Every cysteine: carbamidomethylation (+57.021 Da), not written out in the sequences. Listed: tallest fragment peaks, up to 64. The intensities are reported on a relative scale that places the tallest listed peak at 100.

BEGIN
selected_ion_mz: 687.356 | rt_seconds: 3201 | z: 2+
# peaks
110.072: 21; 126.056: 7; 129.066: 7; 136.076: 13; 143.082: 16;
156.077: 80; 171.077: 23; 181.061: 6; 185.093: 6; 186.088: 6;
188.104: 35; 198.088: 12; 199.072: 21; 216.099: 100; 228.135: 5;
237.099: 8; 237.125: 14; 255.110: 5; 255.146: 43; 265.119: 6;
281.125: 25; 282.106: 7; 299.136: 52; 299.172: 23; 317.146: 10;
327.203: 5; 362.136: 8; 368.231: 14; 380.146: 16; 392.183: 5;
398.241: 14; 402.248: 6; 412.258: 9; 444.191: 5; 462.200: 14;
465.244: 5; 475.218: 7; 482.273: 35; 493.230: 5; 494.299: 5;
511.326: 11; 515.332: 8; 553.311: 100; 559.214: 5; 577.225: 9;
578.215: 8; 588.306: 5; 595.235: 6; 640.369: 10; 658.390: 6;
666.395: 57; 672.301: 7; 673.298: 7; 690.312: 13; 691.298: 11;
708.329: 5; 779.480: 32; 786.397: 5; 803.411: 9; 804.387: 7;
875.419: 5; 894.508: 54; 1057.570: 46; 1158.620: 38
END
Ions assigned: 156.077: y1 +H; 255.146: y2 +V; 368.231: y3 +I; 482.273: y4 +N; 553.311: y5 +A; 666.395: y6 +I; 779.480: y7 +L; 894.508: y8 +D; 1057.570: y9 +Y; 1158.620: y10 +T; 216.099: b2 +NT; 317.146: b3 +T; 595.235: b5 +YD; 708.329: b6 +L; 465.244: y4-NH3; 198.088: b2-H2O; 199.072: b2-NH3; 299.136: b3-H2O; 462.200: b4-H2O; 577.225: b5-H2O; 578.215: b5-NH3; 690.312: b6-H2O; 691.298: b6-NH3; 804.387: b7-NH3; 875.419: b8-NH3; 188.104: a2; 186.088: int(AN); 228.135: int(NI); 237.125: int(TY-CO); 265.119: int(TY); 299.172: int(IAN); 327.203: int(NIV); 362.136: int(TYD-H2O); 380.146: int(TYD); 392.183: int(YDL); 398.241: int(ANIV); 412.258: int(LIAN); 493.230: int(TYDL); 110.072: immonium H; 136.076: immonium Y
Proposed sequence: NTTYDLIANIVH, probability 99%
Modified residues: none; Chemical formula: C61H96N16O20; Share of listed intensity explained: 82%; Bonds covered: 10 of 11; Protein match: Ubiquitin carboxyl-terminal hydrolase 39 (USP39, Q53GS9); Position in protein: 494-505; Organism: Homo sapiens; Precursor neutral mass: 1372.697 Da; Residues whose order the peaks leave open: N1-T2

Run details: This sample is of Homo sapiens origin. How were the ions fragmented? By HCD.